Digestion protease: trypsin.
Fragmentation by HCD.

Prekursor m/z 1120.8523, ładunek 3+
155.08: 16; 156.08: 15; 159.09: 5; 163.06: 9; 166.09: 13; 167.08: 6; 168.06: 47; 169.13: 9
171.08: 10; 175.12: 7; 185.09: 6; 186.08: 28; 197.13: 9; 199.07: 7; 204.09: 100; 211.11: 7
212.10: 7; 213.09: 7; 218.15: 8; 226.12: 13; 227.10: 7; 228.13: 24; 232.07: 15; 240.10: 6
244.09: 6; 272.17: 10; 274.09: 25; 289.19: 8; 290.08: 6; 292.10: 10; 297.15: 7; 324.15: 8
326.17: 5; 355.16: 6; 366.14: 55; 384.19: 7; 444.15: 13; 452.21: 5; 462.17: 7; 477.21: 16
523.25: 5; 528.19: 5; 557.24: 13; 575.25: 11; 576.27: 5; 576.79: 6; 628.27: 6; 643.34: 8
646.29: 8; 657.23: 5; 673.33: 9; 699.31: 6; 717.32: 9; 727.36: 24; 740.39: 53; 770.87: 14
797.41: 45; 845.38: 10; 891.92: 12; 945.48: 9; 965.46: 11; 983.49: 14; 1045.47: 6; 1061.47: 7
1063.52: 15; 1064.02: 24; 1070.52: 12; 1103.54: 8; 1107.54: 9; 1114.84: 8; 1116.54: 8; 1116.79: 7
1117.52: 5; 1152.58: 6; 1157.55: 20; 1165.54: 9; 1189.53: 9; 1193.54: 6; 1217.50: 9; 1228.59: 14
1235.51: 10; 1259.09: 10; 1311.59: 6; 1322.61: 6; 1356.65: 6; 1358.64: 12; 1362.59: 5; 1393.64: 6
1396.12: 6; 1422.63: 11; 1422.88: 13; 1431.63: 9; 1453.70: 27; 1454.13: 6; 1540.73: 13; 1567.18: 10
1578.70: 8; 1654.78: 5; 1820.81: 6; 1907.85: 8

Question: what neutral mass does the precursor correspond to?
Neutral mass: 3359.535 Da; formula: (m/z − 1.00728) × 3.

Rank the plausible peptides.
AC(cam)ETIAAQDTSSPVFGGQSPGAASSWGPPEQAAK, 99%

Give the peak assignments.
159.09 imm. W, 218.15 y(2), 226.12 internal PGA, 232.07 b(2), 289.19 y(3), 297.15 internal PGAA, 324.15 internal PPE, 355.16 internal PEQ, 384.19 internal PGAAS, 444.15 b(4)-H2O, 452.21 internal PPEQ, 462.17 b(4), 523.25 internal PPEQA, 557.24 b(5)-H2O, 575.25 b(5), 628.27 b(6)-H2O, 643.34 y(6), 646.29 b(6), 699.31 b(7)-H2O, 717.32 b(7), 727.36 y(15)^2+, 740.39 y(7), 770.87 y(16)^2+, 797.41 y(8), 845.38 b(8), 891.92 y(19)^2+, 965.46 y(20)^2+, 983.49 y(9), 1061.47 b(10), 1063.52 y(22)^2+, 1064.02 y(22)^2+ isotope, 1070.52 y(10), 1114.84 precursor-H2O^3+, 1157.55 y(11), 1217.50 b(12)-H2O, 1228.59 y(12), 1235.51 b(12), 1322.61 y(27)^2+, 1356.65 y(14), 1393.64 y(29)^2+, 1431.63 b(14), 1453.70 y(15), 1540.73 y(16), 1578.70 b(15), 1820.81 b(18), 1907.85 b(19)

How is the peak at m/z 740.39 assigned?
The peak at m/z 740.39 is the ion y(7), which here means the last 7 residues (PPEQAAK), charge 1+.